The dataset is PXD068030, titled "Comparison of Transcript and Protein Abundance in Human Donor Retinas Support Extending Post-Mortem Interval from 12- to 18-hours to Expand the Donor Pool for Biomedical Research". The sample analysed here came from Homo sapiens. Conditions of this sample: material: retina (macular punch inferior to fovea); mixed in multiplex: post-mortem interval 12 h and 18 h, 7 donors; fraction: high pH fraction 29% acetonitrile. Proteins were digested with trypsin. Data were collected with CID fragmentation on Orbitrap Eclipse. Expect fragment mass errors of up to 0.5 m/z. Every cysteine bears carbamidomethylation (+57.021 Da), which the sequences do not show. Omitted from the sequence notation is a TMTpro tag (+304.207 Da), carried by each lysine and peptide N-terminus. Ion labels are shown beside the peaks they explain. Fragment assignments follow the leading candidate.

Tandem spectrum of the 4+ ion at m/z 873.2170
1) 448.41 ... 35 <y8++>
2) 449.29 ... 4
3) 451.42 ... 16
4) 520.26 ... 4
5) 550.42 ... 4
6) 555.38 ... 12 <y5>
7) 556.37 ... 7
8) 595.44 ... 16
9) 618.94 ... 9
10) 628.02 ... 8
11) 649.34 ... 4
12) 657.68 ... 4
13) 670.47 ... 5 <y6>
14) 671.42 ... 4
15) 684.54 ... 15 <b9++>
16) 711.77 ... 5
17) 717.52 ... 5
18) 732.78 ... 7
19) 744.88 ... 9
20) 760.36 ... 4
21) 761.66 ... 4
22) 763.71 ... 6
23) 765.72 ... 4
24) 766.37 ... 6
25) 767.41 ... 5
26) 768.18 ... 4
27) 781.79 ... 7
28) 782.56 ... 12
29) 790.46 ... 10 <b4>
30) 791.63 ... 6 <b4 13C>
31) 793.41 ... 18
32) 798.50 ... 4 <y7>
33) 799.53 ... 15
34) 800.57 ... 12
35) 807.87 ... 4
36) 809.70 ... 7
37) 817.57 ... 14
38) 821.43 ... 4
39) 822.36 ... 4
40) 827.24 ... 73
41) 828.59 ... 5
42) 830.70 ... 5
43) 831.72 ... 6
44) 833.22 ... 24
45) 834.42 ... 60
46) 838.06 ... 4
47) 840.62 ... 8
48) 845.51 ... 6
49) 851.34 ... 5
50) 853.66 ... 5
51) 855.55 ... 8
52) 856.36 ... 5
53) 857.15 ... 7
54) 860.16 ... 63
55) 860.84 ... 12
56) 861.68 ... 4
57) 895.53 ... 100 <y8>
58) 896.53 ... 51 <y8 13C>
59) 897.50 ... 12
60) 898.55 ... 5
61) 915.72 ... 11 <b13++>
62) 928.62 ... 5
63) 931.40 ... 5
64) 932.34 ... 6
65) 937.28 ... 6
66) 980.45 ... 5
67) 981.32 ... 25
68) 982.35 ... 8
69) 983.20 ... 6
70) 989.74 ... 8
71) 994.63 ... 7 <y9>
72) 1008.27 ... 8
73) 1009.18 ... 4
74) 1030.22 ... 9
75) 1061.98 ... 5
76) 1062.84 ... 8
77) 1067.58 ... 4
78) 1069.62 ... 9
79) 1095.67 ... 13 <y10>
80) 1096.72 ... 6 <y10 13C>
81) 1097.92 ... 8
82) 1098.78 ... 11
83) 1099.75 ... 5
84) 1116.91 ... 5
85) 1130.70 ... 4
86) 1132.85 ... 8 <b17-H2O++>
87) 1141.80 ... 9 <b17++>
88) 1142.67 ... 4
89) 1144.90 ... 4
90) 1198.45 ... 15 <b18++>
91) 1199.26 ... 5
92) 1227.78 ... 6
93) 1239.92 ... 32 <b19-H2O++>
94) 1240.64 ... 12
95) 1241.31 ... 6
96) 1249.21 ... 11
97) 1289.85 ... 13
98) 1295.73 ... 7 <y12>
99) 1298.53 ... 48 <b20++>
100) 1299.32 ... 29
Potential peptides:
1. LQDEYDSVLYSIVDLHSITVPQDPAVLR (almost certain)
Elemental formula: C151[13C]7H250N36[15N]2O50; Monoisotopic mass: 3488.8364 Da; Backbone bonds with an ion: 11 of 27; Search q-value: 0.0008; Protein match: Tryptophan--tRNA ligase, mitochondrial (WARS2, Q9UGM6); Location: 62-89; Protein's organism: Homo sapiens; Neutral mass: 3488.839 Da; Stretches of unproven order: L1-E4, Y5-L9, Y10-V13, D14-H16, P24-R28